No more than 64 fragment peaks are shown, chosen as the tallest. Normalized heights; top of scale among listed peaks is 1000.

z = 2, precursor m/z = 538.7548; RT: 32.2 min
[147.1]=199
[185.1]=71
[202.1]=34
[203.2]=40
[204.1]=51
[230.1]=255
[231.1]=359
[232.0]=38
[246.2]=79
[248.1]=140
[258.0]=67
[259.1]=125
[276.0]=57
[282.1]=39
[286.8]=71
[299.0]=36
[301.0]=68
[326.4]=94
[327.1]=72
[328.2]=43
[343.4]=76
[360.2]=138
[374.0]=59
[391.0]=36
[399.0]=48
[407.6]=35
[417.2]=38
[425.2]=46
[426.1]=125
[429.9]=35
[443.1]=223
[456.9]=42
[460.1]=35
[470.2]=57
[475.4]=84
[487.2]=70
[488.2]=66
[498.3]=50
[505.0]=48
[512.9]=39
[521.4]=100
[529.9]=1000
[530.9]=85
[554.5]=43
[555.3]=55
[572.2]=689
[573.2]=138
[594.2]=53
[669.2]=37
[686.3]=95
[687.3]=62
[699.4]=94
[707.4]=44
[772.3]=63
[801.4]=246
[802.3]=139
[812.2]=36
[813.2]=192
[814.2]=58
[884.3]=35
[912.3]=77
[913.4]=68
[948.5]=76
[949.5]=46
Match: QFDNPDNVK (99%)
PTMs: none | Precursor error: +1.5 ppm | Matched intensity: 56% | Backbone bonds with an ion: 8 of 8 | Species: Filifactor alocis
Fragment assignments: 147.1 [y1] | 246.2 [y2] | 248.1 [a2] | 258.0 [b2-H2O] | 259.1 [b2-NH3] | 276.0 [b2] | 360.2 [y3] | 475.4 [y4] | 487.2 [b4-H2O] | 529.9 [prec-H2O^2] | 555.3 [y5-NH3] | 572.2 [y5] | 573.2 [y5 M+1] | 686.3 [y6] | 699.4 [b6-H2O] | 801.4 [y7] | 802.3 [y7 M+1] | 813.2 [b7-H2O] | 912.3 [b8-H2O] | 948.5 [y8] | 949.5 [y8 M+1]

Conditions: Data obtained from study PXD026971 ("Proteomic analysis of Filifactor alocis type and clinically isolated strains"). The sample comes from Filifactor alocis. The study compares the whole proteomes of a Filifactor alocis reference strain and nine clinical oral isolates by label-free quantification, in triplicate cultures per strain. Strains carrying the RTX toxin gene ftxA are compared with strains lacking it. Sample details: material: cells; medium: fastidious anaerobe agar; time: 3 days; extract: tryptic digest (PreOmics iST). Protein digestion was performed with trypsin. Instrument: Orbitrap Fusion; fragmentation: HCD. MS2 resolution: low (0.5 m/z tolerance).